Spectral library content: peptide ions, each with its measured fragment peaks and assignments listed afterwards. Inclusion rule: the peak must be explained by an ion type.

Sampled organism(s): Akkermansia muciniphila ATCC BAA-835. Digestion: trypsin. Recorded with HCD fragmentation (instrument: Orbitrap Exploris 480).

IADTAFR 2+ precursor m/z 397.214
(112.087, 4) = R-NH3 immonium|(120.081, 16) = F immonium|(157.109, 3) = y1-H2O|(157.134, 36) = a2|(175.119, 34) = y1|(185.129, 19) = b2|
(305.160, 6) = y2-NH3|(376.198, 4) = y3-NH3|(393.224, 6) = y3|(494.272, 48) = y4|(591.292, 5) = y5-H2O|(609.299, 92) = y5|
(662.326, 8) = y6-H2O|(680.337, 100) = y6
Est. probability: 0.99

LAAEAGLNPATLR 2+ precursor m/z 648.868
(102.055, 3) = E immonium|(115.087, 3) = int(AA-CO)|(143.082, 6) = int(AA)|(157.134, 22) = a2|(173.092, 7) = int(AT)|(175.119, 9) = y1|
(185.128, 44) = b2|(201.087, 20) = int(AE)|(242.150, 3) = int(AGL)|(256.166, 23) = b3|(272.124, 22) = int(AAE)|(288.204, 3) = y2|
(329.145, 3) = int(AEAG)|(343.161, 9) = int(AAEA)|(357.213, 7) = a4|(367.198, 3) = b4-H2O|(385.209, 12) = b4|(389.250, 5) = y3|
(428.250, 4) = a5|(456.243, 3) = b5|(456.768, 3) = y9++|(460.291, 2) = y4|(513.265, 5) = b6|(540.318, 4) = y5-NH3|
(557.341, 60) = y5|(598.356, 2) = a7|(626.354, 3) = b7|(654.353, 2) = y6-NH3|(671.384, 52) = y6|(784.469, 21) = y7|
(824.468, 2) = y8-NH3|(841.490, 100) = y8|(895.501, 2) = y9-NH3|(912.527, 82) = y9|(1023.556, 4) = y10-H2O|(1041.568, 35) = y10|
(1112.607, 40) = y11|(1183.644, 9) = y12
Est. probability: 0.99

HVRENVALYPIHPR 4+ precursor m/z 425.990
(102.055, 4) = E immonium|(110.071, 54) = H immonium|(136.076, 89) = Y immonium|(175.119, 25) = y1|(205.119, 12) = y3++|(255.145, 9) = y2-NH3|
(272.172, 68) = y2|(310.187, 17) = y5++|(318.663, 5) = b5++|(368.197, 19) = b6++|(391.720, 4) = y6++|(392.207, 5) = y3-NH3|
(403.717, 88) = b7++|(409.230, 60) = y3|(460.259, 100) = b8++|(522.314, 25) = y4|(541.790, 38) = b9++|(590.319, 3) = b10++|
(619.368, 43) = y5|(636.324, 10) = b5|(735.387, 4) = b6|(806.427, 29) = b7|(891.516, 4) = a8|(919.511, 35) = b8|
(1082.572, 10) = b9
Est. probability: 0.99

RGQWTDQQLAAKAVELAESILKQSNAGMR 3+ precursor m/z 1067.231
(175.119, 24) = y1|(635.294, 29) = y6|(727.878, 35) = b13++|(744.342, 36) = b6|(763.350, 50) = y7|(777.414, 25) = b14++|
(841.931, 25) = b15++|(891.445, 61) = y8|(986.525, 23) = y9-H2O|(1004.533, 68) = y9|(1008.552, 24) = y19++|(1061.561, 100) = precursor-NH3+++|
(1113.546, 26) = b9|(1155.622, 32) = y22-H2O++|(1184.585, 40) = b10|(1186.619, 57) = y11-H2O|(1204.652, 41) = y11|(1219.152, 23) = b22++|
(1255.614, 52) = b11|(1333.677, 37) = y12|(1404.711, 41) = y13
Est. probability: 0.99